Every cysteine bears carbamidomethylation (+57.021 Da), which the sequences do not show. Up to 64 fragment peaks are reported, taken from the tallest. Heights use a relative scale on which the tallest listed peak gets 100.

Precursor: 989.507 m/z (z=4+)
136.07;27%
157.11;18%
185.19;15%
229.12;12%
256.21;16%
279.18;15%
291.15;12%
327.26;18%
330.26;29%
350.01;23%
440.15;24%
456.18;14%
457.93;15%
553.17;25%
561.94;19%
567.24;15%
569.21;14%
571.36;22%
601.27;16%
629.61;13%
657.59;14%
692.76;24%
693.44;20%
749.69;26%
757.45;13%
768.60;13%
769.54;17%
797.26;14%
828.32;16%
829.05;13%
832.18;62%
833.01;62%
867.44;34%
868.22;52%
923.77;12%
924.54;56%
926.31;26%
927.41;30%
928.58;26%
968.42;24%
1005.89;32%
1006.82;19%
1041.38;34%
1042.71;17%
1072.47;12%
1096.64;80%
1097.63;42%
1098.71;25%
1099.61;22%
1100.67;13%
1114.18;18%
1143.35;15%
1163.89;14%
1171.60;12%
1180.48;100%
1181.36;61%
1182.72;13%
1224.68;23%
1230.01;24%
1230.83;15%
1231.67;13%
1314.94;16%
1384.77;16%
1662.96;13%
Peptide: AIAAN[Deamidated]EADAVTLDAGLVYDAYLAPNNLKPVVAEFYGSK
Reliability: very likely, 90%
Modifications: deamidation on N5
Calculated mass: 3953.9939 Da
Backbone bonds with an ion: 19 of 37
Protein: Serotransferrin (TF, P02787)
Position in protein: 70-107
Measured neutral mass: 3953.999 Da
Residues whose order the peaks leave open: A1-I2, N5-E6, A7-D8, T11-A14, Y18-D19, Y21-L22, P24-L27, P29-E33, F34-Y35, G36-K38
Annotated peaks: immonium Y (136.07) | a2 (157.11) | b2 (185.19) | b3 (256.21) | y3 (291.15) | b4 (327.26) | b6-18 (553.17) | b6 (571.36) | y5 (601.27) | b8 (757.45) | b9 (828.32) | y15^2 (832.18) | y16^2 (867.44) | b10 (927.41) | y18^2 (1005.89) | y19^2 (1041.38) | y10 (1096.64) | y10 isotope (1097.63) | y21^2 (1180.48) | y11 (1224.68) | y22^2 (1230.01) | y24^2 (1314.94) | b15 (1384.77) | y15 (1662.96)

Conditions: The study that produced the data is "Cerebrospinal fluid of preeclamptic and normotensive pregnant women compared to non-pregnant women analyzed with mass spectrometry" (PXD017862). Sample source (organism): Homo sapiens. CSF (1 mL) taken before anesthetic administration, centrifuged within one hour, stored at -80 °C; label-free LC-MS/MS on an Orbitrap Fusion Lumos. Conditions of this sample: material: cerebrospinal fluid; clinical group: non-pregnant. The peptides result from digestion with trypsin. Which instrument and fragmentation? Orbitrap Fusion Lumos and HCD. Fragment tolerance: 0.5 m/z.